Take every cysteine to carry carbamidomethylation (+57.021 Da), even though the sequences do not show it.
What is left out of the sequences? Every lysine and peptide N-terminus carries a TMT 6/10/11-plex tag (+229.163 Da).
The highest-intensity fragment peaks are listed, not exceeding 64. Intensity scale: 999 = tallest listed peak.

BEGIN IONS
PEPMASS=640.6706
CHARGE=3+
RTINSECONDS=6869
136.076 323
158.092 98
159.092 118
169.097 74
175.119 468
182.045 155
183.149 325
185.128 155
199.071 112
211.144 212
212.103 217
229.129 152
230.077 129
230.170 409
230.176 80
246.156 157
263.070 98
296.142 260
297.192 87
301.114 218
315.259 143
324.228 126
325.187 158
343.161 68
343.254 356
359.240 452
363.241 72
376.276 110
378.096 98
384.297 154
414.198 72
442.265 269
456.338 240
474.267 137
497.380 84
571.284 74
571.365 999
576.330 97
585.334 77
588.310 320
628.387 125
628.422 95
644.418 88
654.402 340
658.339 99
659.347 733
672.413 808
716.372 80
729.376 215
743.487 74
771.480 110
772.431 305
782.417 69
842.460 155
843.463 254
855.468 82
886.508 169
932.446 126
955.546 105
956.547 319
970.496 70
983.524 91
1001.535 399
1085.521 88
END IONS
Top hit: LLDTVDDM[Oxidation]LANDIAR
Confidence: 99%
Modified residues: oxidation on M8
Elemental formula: C78[13C]4H139N20[15N]O29S
Theoretical neutral mass: 1918.9873 Da
Precursor mass error: +1.4 ppm
Order not shown by the fragments: none
Fragment assignments: 571.365 b3; 672.413 b4; 659.347 y6; 175.119 y1; 359.240 y3; 230.170 whole tag; 1001.535 b7; 343.254 b1; 654.402 b4-H2O; 588.310 y5; 772.431 y7; 456.338 b2; 301.114 internal AND; 886.508 b6; 246.156 y2; 185.128 internal LA; 229.129 y2-NH3; 315.259 a1; 474.267 y4; 230.077 internal ND; 771.480 b5; 378.096 internal DDM[Oxidation]; 158.092 y1-NH3; 263.070 internal DM[Oxidation]; 983.524 b7-H2O; 1085.521 y10-CH4SO; 644.418 a4; 855.468 y8-CH4SO; 571.284 y5-NH3; 743.487 a5; 414.198 internal LAND; 970.496 y9-CH4SO; 343.161 internal NDI

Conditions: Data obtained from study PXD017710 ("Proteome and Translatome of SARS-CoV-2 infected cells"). This one is from Homo sapiens. Experimental condition: run type: fraction series; material: cells; fraction: 3. Proteins were proteolysed with trypsin. Tandem mass spectra were obtained on Q Exactive HF by means of HCD fragmentation.